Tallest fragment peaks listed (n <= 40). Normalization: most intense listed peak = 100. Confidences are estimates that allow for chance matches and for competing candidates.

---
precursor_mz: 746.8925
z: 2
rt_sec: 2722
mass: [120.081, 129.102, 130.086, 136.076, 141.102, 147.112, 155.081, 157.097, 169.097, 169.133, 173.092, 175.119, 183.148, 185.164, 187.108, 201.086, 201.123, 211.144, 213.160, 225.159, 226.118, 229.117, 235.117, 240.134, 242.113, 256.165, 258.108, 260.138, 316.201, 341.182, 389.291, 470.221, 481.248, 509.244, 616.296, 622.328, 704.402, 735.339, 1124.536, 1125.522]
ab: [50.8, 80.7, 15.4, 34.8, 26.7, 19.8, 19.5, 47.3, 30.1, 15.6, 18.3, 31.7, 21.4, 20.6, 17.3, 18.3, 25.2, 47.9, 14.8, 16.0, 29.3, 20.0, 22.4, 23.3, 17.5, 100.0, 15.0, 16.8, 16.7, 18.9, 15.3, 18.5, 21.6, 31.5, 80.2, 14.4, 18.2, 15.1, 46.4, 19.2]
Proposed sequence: VGVLGSVQHPGSVEGA, medium, 75%
What each peak is: 129.10 = a2, 157.10 = b2, 242.11 = int. PGS, 256.17 = b3, 258.11 = y3-H2O, 341.18 = int. PGSV, 470.22 = int. PGSVE, 616.30 = y7, 735.34 = y8-H2O, 1124.54 = y12

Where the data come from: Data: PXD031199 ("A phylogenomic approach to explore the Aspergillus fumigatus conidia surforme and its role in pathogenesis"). Sample conditions: material: conidial surface peptides (trypsin shaving); medium: potato dextrose agar. Proteins were subjected to digestion with trypsin. The instrument in this experiment was Q Exactive HF.